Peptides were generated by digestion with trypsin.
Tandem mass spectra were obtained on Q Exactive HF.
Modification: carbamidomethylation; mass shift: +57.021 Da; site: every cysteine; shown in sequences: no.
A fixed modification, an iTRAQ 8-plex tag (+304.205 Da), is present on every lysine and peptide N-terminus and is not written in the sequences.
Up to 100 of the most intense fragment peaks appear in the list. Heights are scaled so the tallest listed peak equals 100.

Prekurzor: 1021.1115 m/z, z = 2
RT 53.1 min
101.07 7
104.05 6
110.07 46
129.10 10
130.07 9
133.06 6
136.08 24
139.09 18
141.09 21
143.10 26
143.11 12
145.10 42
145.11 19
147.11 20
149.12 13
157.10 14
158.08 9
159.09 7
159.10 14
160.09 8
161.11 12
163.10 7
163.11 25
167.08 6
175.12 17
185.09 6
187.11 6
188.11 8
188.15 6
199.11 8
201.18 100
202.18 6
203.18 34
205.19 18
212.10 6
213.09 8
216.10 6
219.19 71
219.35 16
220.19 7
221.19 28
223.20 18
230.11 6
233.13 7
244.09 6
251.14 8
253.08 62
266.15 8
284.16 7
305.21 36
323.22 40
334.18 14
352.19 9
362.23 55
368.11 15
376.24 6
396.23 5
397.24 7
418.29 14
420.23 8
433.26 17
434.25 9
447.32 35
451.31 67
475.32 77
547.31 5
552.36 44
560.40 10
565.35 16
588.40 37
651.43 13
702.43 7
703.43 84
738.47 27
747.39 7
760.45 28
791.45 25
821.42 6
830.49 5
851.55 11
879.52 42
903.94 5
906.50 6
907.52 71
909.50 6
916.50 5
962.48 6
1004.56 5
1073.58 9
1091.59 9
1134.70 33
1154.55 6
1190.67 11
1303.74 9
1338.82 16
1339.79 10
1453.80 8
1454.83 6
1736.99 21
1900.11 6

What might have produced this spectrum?
GLIDGFPSVISVTK
ID confidence: 99%

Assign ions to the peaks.
451.31 (y1+), 552.36 (y2+), 651.43 (y3+), 738.47 (y4+), 851.55 (y5+), 1134.70 (y8+), 1453.80 (y11+), 362.23 (b1+), 475.32 (b2+), 588.40 (b3+), 703.43 (b4+), 760.45 (b5+), 907.52 (b6+), 1004.56 (b7+), 1091.59 (b8+), 1190.67 (b9+), 1303.74 (b10+), 1073.58 (b8-H2O+), 447.32 (a2+), 560.40 (a3+), 879.52 (a6+), 266.15 (int. PSV-H2O), 284.16 (int. PSV), 397.24 (int. PSVI), 305.21 (intact tag)

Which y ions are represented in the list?
y1, y2, y3, y4, y5, y8 and y11.